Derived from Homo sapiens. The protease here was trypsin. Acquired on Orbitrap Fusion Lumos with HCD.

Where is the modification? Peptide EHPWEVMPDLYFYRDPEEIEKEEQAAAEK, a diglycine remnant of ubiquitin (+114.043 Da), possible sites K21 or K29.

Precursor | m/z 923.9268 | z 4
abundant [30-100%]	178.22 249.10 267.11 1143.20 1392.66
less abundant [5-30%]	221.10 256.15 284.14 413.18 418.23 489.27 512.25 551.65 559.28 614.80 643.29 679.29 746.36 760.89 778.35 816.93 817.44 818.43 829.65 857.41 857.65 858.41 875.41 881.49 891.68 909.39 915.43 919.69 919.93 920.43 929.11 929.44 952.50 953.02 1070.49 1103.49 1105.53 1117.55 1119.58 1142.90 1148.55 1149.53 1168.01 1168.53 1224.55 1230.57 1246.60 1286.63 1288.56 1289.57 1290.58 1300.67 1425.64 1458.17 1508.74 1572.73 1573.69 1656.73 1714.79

Looking at y_5 at 489.27, y_7 at 746.36 and y_8 at 875.41, the match is with K21, not with K29. The modification resides on K21; written in full, EHPWEVMPDLYFYRDPEEIEK(+114.04)EEQAAAEK.

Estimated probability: 99%
Labelled peaks:
| m/z | ion |
|---|---|
| 418.23 | y_4 |
| 489.27 | y_5 |
| 746.36 | y_7 |
| 875.41 | y_8 |
| 1117.55 | y_9 |
| 559.28 | y_9(2+) |
| 1246.60 | y_10 |
| 1714.79 | y_14 |
| 915.43 | y_15(2+) |
| 1148.55 | y_18(2+) |
| 1286.63 | y_20(2+) |
| 1392.66 | y_22(2+) |
| 1458.17 | y_23(2+) |
| 267.11 | b_2 |
| 679.29 | b_5 |
| 778.35 | b_6 |
| 909.39 | b_7 |
| 1288.56 | b_20(2+) |
| 857.41 | y_8-18 |
| 614.80 | y_10-18(2+) |
| 1656.73 | y_26-17(2+) |
| 249.10 | b_2-18 |
| 919.69 | precursor-17(4+) |
| 413.18 | PWE internal |
| 512.25 | PWEV internal |
| 919.93 | precursor-17(4+) iso1 |